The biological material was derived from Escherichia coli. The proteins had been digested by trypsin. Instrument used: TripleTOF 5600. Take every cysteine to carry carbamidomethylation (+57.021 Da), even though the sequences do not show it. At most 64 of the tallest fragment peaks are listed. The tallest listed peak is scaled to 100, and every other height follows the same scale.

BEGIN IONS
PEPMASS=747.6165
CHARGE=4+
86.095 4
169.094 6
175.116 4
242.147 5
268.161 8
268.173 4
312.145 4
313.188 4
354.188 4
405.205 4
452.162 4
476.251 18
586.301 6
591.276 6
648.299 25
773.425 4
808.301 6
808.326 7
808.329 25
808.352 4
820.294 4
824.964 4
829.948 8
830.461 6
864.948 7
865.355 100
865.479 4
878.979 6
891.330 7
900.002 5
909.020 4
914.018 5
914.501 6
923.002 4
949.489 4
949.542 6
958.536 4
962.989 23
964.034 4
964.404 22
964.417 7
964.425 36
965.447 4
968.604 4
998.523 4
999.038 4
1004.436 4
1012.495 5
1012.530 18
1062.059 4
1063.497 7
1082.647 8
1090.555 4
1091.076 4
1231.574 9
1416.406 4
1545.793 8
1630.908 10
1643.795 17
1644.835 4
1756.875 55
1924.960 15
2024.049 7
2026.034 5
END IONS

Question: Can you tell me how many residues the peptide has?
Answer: Number of residues: 28.

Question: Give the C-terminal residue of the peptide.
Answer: R, that is, arginine.

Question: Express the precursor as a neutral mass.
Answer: 2986.437 Da [(m/z − 1.00728) × 4].

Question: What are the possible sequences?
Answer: GGRT[Phospho]CHAAIIARELGIPAVVGCGDATER
How sure: 0.99

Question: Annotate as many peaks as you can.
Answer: imm(L/I) = 86.095, y1 = 175.116, b4-H3PO4 = 354.188, y3 = 405.205, b4 = 452.162, y4 = 476.251, b16 3+ = 586.301, y5 = 591.276, y6 = 648.299, y7 = 808.326, b7 = 820.294, b16-H3PO4 2+ = 829.948, y8 = 865.355, b8 = 891.330, b18 2+ = 962.989, y9 = 964.417, b19 2+ = 1012.530, b20 2+ = 1062.059, y10 = 1063.497, b21 2+ = 1090.555, y12 = 1231.574, b15-H3PO4 = 1545.793, b15 = 1643.795, b16 = 1756.875, b18 = 1924.960, b19 = 2024.049

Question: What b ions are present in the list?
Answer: b4, b7, b8, b15, b16, b18, b19, b20 and b21.

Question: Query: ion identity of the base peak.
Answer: mz=865.355; ion=y8; description=the last 8 residues (GCGDATER), charge 1+